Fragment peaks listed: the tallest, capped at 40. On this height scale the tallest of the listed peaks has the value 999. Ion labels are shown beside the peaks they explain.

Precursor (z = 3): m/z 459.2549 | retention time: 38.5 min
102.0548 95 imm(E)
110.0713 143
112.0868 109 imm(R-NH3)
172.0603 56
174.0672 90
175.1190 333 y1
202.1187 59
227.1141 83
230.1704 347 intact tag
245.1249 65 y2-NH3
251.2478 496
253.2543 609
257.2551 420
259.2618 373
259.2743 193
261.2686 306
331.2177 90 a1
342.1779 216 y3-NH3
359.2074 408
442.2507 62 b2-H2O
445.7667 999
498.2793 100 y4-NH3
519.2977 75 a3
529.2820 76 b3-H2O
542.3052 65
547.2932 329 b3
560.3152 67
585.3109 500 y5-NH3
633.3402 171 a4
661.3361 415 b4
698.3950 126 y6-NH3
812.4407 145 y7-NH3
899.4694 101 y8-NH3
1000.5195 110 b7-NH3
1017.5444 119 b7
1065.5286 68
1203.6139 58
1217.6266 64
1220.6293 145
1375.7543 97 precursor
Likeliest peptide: (+229.16)-ETSNISRPSR
Probability correct: 99%
Elemental formula: C53[13C]4H99N18[15N]O20 | Species: Mytilus galloprovincialis

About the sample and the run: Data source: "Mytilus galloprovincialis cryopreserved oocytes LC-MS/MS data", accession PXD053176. The sample was obtained from Mytilus galloprovincialis. Conditions of this sample: material: oocytes; multiplexed conditions: seawater control, DMSO 1.5 M, ethylene glycol 1.5 M, each cryoprotectant with flash freezing or monitored slow freezing; fraction: 3. The proteins underwent trypsin digestion. Acquisition was done on LTQ Orbitrap Elite.